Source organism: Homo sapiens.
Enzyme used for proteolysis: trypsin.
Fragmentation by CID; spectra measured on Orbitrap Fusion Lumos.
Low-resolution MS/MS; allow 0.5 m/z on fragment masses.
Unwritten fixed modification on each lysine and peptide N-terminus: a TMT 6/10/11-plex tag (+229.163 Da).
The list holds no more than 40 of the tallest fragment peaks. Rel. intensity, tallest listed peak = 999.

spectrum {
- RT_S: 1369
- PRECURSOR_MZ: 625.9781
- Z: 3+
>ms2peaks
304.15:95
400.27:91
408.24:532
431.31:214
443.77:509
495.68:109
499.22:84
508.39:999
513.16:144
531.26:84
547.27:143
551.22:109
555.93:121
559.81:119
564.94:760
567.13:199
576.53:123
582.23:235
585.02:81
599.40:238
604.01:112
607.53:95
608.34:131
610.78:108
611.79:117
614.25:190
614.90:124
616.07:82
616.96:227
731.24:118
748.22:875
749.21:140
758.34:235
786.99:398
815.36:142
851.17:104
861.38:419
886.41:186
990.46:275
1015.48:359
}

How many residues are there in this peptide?
Number of residues: 15.

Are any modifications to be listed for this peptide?
None.

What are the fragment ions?
| m/z | ion |
|---|---|
| 547.27 | y4 |
| 748.22 | y6 |
| 861.38 | y7 |
| 431.31 | y7++ |
| 990.46 | y8 |
| 495.68 | y8++ |
| 531.26 | y9++ |
| 559.81 | y10++ |
| 400.27 | b2 |
| 758.34 | b5 |
| 815.36 | b6 |
| 408.24 | b6++ |
| 886.41 | b7 |
| 443.77 | b7++ |
| 1015.48 | b8 |
| 508.39 | b8++ |
| 564.94 | b9++ |
| 608.34 | b10++ |
| 731.24 | y6-NH3 |
| 614.90 | y11-H2O++ |
| 499.22 | b8-H2O++ |
| 555.93 | b9-H2O++ |
| 599.40 | b10-H2O++ |
| 749.21 | y6 13C |

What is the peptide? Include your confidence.
AVTEQGAELSNEERN, fairly high

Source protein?
14-3-3 protein theta (YWHAQ, P27348), residues 28 to 42.

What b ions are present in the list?
b2, b5, b6, b7, b8, b9 and b10.

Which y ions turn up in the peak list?
y4, y6, y7, y8, y9 and y10.